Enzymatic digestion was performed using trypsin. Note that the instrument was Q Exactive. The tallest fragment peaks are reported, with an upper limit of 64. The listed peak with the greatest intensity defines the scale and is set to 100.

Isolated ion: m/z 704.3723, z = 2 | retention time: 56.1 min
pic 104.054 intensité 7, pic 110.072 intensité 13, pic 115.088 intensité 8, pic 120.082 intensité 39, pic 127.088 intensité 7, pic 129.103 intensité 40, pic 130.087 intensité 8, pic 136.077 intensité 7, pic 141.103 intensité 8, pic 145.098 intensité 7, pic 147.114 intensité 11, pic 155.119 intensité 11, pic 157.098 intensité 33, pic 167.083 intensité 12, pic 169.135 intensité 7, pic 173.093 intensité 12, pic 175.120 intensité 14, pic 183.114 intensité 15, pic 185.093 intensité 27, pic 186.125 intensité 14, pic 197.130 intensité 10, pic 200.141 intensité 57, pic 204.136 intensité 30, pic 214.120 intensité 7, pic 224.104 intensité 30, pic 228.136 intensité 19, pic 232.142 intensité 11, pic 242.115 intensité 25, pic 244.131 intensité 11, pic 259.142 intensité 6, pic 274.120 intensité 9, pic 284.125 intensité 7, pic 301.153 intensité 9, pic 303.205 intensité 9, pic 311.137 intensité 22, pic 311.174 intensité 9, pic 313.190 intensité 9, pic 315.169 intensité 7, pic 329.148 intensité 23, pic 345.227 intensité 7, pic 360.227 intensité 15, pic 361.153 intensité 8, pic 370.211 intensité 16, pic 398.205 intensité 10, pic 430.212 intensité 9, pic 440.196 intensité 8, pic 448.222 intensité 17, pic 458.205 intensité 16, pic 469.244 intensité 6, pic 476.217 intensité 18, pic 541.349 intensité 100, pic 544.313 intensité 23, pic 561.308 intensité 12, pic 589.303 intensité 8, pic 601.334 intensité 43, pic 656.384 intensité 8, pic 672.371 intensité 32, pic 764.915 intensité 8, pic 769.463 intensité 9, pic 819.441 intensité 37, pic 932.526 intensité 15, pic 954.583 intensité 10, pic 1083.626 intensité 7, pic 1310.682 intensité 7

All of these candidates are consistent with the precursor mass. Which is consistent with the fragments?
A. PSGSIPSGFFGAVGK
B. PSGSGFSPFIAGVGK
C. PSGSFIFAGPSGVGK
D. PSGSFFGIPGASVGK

C - PSGSFIFAGPSGVGK. Per candidate, the matched b and y ions number 7 for A, 8 for B, 15 for C and 9 for D.

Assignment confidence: 99%
Identified fragments: 120.082 [F immonium], 129.103 [y(1)-H2O], 130.087 [y(1)-NH3], 147.114 [y(1)], 157.098 [a(2)], 167.083 [b(2)-H2O], 185.093 [b(2)], 186.125 [y(2)-H2O], 204.136 [y(2)], 214.120 [a(3)], 224.104 [b(3)-H2O], 242.115 [b(3)], 244.131 [internal SGV], 301.153 [a(4)], 303.205 [y(3)], 311.137 [b(4)-H2O], 329.148 [b(4)], 360.227 [y(4)], 398.205 [internal PSGVG], 448.222 [a(5)], 458.205 [b(5)-H2O], 476.217 [b(5)], 544.313 [y(6)], 561.308 [a(6)], 589.303 [b(6)], 601.334 [y(7)], 672.371 [y(8)], 819.441 [y(9)], 932.526 [y(10)], 1310.682 [y(14)]